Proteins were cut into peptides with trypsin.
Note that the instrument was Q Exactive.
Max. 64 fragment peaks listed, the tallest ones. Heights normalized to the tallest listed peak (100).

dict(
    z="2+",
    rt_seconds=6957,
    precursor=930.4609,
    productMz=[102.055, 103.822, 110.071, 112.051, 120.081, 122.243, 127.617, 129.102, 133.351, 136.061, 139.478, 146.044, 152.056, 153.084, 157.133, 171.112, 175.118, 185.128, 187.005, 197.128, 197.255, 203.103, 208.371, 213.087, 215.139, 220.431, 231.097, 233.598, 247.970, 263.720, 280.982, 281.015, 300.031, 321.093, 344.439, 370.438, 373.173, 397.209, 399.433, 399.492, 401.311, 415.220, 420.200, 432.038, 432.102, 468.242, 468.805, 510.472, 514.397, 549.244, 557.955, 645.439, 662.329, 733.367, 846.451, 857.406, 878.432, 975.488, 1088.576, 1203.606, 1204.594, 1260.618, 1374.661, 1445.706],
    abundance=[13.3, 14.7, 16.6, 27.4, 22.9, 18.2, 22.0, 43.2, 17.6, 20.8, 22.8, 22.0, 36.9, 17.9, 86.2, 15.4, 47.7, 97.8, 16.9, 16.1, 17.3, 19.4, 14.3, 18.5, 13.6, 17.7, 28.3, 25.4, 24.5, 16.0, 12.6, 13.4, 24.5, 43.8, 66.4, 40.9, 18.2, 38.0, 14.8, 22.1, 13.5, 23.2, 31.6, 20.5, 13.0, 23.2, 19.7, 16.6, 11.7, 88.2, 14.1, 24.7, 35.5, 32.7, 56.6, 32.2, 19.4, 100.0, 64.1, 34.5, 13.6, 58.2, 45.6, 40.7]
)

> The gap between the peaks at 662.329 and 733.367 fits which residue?
A residue mass of 71.037, that of alanine (A), matches the observed gap of 71.038.

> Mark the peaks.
{"y1": 175.118, "y3": 420.200, "y4": 549.244, "y5": 662.329, "y6": 733.367, "y7": 846.451, "y8": 975.488, "y9": 1088.576, "y10": 1203.606, "y11": 1260.618, "y12": 1374.661, "y13": 1445.706, "b2": 185.128, "b4": 415.220, "b4-H2O": 397.209, "b5-H2O": 468.242, "a2": 157.133, "internal LT-H2O": 197.128, "internal TE-CO": 203.103, "internal TE-H2O": 213.087, "internal LT": 215.139, "internal TE": 231.097, "Imm-E": 102.055}

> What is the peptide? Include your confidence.
ALTEANGDIELAIENMR (prob. 99%)

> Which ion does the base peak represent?
The m/z 975.488 peak is y8, meaning the last 8 residues (ELAIENMR), charge 1+.

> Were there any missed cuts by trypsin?
Missed sites: 0.

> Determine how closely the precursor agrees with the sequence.
We calculate m/z 930.4620, so the error is -1.2 ppm.

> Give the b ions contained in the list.
b2 and b4.